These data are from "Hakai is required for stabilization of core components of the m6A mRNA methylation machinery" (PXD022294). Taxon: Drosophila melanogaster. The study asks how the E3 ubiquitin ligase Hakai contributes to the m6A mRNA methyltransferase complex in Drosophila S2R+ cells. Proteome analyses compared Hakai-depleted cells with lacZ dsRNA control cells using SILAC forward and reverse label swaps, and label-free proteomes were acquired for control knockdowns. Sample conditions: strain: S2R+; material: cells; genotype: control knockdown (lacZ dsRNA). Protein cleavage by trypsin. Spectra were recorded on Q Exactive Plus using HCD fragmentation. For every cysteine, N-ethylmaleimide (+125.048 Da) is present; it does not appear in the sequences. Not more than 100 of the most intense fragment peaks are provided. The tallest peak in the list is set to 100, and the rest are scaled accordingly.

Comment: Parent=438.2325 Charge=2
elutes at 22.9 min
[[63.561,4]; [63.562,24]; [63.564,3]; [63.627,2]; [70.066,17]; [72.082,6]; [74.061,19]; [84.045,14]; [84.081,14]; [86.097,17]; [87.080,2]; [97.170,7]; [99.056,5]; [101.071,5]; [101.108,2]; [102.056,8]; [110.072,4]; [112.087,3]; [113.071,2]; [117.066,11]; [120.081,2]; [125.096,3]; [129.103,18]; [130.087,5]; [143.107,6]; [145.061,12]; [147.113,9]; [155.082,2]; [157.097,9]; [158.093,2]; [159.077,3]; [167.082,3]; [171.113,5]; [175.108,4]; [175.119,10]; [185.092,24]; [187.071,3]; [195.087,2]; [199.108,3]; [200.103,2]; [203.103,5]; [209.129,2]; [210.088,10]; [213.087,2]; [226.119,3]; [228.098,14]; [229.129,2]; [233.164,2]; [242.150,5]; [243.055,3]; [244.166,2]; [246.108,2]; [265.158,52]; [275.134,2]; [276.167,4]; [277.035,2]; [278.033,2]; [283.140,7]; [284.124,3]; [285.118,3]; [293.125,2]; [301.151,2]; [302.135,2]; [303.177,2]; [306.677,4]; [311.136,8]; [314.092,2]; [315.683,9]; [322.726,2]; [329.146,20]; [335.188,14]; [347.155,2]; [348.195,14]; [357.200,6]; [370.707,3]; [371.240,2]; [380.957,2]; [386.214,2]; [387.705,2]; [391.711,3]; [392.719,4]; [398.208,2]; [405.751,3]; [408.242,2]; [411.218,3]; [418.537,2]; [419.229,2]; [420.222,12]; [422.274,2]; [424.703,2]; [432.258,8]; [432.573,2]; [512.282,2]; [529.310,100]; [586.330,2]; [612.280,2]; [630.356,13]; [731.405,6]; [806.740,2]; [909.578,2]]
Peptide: GSTTPGVTR [very strong, 99%]
Formula: C35H62N12O14
Error: -0.5 ppm
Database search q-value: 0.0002
Protein: Protein 4.1 homolog (cora, Q9V8R9)
Protein positions: 545-553
Taxon: Drosophila melanogaster
Residues the ladder does not order: G1-S2, G6-V7
Fragment annotation:
immonium P 70.066
immonium V 72.082
immonium T 74.061
immonium R-NH3 112.087
a2 117.066
int(GV-CO) 129.103
b2 145.061
int(PG) 155.082
int(GV) 157.097
y1-NH3 158.093
int(TP-CO) 171.113
int(TT-CO) 175.108
y1 175.119
int(TT-H2O) 185.092
int(TP) 199.108
int(TT) 203.103
b3-H2O 228.098
b3 246.108
y5²⁺ 265.158
y2 276.167
y6-H2O²⁺ 306.677
y6²⁺ 315.683
b4-H2O 329.146
b4 347.155
y7-H2O²⁺ 357.200
y4 432.258
y5-NH3 512.282
y5 529.310
y6 630.356
y7 731.405